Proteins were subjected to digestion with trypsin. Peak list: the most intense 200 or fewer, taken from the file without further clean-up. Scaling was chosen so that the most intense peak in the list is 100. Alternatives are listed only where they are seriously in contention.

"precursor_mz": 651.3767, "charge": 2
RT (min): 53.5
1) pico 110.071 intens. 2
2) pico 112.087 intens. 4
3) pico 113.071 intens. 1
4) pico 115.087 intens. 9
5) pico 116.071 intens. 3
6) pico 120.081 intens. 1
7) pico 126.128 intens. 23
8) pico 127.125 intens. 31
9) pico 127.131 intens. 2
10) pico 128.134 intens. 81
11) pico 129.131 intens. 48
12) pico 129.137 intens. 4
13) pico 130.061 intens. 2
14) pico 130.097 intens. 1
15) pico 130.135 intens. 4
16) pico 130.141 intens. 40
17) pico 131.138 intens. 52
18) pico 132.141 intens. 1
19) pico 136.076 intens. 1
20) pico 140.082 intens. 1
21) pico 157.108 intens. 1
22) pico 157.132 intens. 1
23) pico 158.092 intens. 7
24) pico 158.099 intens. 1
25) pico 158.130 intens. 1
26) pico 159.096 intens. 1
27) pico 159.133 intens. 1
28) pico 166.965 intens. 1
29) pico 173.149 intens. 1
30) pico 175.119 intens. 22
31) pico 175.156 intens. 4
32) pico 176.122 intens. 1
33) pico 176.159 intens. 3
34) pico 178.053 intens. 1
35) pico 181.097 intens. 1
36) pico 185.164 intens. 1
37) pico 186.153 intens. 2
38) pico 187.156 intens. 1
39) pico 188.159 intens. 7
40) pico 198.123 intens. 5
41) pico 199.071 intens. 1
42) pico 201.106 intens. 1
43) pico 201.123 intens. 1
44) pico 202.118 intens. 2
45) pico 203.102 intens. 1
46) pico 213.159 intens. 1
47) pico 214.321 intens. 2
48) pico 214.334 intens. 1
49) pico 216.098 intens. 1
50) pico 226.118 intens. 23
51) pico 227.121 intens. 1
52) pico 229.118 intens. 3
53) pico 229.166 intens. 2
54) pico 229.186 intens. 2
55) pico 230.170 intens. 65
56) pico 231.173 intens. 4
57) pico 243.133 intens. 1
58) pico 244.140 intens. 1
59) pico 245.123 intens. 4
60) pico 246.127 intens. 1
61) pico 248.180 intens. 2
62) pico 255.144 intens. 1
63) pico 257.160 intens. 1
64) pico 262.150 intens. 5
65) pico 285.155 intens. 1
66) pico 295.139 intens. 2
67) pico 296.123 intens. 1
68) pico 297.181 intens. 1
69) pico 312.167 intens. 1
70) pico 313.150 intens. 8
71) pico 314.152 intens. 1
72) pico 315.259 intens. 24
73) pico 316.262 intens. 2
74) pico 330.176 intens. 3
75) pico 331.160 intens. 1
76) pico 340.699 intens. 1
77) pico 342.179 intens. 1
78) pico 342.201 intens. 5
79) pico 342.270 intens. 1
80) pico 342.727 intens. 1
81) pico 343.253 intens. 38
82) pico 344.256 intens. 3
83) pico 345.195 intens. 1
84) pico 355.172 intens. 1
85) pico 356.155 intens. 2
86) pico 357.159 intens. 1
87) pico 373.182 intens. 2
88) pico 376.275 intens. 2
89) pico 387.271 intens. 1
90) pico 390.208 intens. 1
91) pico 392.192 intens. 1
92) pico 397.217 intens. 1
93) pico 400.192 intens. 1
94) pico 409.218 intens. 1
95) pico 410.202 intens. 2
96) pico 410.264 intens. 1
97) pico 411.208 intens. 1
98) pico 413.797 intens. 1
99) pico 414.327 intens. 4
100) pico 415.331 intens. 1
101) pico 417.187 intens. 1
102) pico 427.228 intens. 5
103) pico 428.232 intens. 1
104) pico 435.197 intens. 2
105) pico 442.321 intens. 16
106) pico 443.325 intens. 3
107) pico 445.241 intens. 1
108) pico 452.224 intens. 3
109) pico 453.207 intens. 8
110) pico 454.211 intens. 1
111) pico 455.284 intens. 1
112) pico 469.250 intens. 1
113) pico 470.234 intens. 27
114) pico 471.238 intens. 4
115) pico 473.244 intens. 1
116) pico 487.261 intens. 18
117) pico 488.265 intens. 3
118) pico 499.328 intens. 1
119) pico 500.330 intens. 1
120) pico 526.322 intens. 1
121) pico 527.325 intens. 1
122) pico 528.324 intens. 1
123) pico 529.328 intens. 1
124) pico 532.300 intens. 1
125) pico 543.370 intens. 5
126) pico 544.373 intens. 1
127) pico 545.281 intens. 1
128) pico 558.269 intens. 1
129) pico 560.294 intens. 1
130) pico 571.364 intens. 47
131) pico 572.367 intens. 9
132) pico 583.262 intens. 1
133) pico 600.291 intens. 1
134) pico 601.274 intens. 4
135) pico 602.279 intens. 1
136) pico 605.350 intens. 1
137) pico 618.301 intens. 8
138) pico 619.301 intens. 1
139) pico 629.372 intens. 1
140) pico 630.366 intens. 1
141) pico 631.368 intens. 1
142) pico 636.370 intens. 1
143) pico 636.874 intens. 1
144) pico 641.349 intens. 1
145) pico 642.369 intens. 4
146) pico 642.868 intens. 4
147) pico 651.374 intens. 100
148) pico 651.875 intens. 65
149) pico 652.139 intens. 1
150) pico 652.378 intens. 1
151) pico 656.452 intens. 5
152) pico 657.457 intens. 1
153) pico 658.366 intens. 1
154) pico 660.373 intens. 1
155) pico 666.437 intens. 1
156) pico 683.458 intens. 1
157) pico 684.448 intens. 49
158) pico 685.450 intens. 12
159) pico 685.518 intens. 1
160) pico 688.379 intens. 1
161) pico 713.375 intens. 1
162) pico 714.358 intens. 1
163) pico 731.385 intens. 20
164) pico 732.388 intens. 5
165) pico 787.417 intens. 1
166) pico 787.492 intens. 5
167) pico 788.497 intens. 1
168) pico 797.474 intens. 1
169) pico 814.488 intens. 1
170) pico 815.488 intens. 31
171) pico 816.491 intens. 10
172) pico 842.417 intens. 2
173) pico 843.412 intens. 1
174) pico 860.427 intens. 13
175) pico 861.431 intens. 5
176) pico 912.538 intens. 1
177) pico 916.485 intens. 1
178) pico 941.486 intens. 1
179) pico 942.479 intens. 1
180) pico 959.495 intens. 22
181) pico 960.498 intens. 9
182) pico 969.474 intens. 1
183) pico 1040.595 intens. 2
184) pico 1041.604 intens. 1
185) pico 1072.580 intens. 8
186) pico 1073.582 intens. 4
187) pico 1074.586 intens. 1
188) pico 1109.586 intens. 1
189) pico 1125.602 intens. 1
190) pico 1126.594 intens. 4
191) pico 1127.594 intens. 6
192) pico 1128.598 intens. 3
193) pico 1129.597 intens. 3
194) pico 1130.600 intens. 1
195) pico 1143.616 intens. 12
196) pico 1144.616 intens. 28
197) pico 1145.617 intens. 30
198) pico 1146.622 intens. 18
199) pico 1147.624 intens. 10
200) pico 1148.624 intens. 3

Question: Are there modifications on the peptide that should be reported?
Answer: Yes, namely a TMT 6/10/11-plex tag on the N-terminus.

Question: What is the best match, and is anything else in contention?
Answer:
* [TMT6plex]-LVELMPQSR - 99%

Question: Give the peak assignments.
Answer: imm(R-NH3) at 112.087 | reporter at 126.128 | reporter at 127.125 | reporter at 127.131 | reporter at 128.134 | reporter at 129.131 | reporter at 129.137 | reporter at 130.135 | reporter at 130.141 | reporter at 131.138 | reporter isotope at 132.141 | y1-H2O at 157.108 | y1-NH3 at 158.092 | y1-NH3 isotope at 159.096 | y1 at 175.119 | y1 isotope at 176.122 | internal-PQ-CO at 198.123 | internal-VE-CO at 201.123 | internal-QS at 216.098 | internal-PQ at 226.118 | internal-PQ isotope at 227.121 | internal-VE at 229.118 | whole tag at 230.170 | whole tag isotope at 231.173 | internal-EL at 243.133 | y2-H2O at 244.140 | y2-NH3 at 245.123 | y2-NH3 isotope at 246.127 | y2 at 262.150 | internal-PQS-H2O at 295.139 | internal-PQS at 313.150 | internal-PQS isotope at 314.152 | a1 at 315.259 | a1 isotope at 316.262 | internal-VEL at 342.201 | b1 at 343.253 | b1 isotope at 344.256 | internal-MPQ at 357.159 | y3-NH3 at 373.182 | y3 at 390.208 | a2 at 414.327 | a2 isotope at 415.331 | b2 at 442.321 | b2 isotope at 443.325 | y4-H2O at 469.250 | y4-NH3 at 470.234 | y4-NH3 isotope at 471.238 | internal-VELM at 473.244 | y4 at 487.261 | y4 isotope at 488.265 | a3 at 543.370 | a3 isotope at 544.373 | b3 at 571.364 | b3 isotope at 572.367 | y5-H2O at 600.291 | y5-NH3 at 601.274 | y5-NH3 isotope at 602.279 | y5 at 618.301 | y5 isotope at 619.301 | parent-H2O 2+ at 642.369 | parent-H2O 2+ isotope at 642.868 | parent 2+ at 651.374 | parent 2+ isotope at 651.875 | parent 2+ 2nd isotope at 652.378 | a4 at 656.452 | a4 isotope at 657.457 | b4-H2O at 666.437 | b4 at 684.448 | b4 isotope at 685.450 | y6-H2O at 713.375 | y6-NH3 at 714.358 | y6 at 731.385 | y6 isotope at 732.388 | a5 at 787.492 | a5 isotope at 788.497 | b5-H2O at 797.474 | b5 at 815.488 | b5 isotope at 816.491 | y7-H2O at 842.417 | y7 at 860.427 | y7 isotope at 861.431 | b6 at 912.538 | y8-H2O at 941.486 | y8 at 959.495 | y8 isotope at 960.498 | b7 at 1040.595 | b7 isotope at 1041.604

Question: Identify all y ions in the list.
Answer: y1, y2, y3, y4, y5, y6, y7 and y8.

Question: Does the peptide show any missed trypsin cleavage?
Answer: Count: 0.

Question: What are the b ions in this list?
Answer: b1, b2, b3, b4, b5, b6 and b7.

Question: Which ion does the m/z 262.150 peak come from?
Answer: For m/z 262.150, the assignment is y2: the last 2 residues (SR), charge 1+.